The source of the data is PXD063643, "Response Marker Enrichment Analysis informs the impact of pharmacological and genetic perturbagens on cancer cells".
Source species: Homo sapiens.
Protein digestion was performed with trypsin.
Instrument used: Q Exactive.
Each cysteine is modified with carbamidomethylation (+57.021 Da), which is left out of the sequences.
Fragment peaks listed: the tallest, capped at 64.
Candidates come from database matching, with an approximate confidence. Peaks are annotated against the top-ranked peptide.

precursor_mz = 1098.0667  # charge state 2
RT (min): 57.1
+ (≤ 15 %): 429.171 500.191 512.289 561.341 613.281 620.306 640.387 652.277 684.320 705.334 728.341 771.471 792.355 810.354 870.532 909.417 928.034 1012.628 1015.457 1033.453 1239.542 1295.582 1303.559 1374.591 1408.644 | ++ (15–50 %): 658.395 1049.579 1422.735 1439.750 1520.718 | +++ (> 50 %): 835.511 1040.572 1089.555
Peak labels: 561.341 y5, 658.395 y6 +P, 771.471 y7 +L, 835.511 y16²⁺, 1239.542 b11-NH3, 1439.750 b14-H3PO4, 1520.718 b14-NH3, 1089.555 parent-NH3²⁺, 512.289 PPGFI internal
Peptide call: QDDS[+79.9663]PPRPIIGPALPPGFIK, 60%; something unlisted, 40%
Precursor neutral mass: 2194.119 Da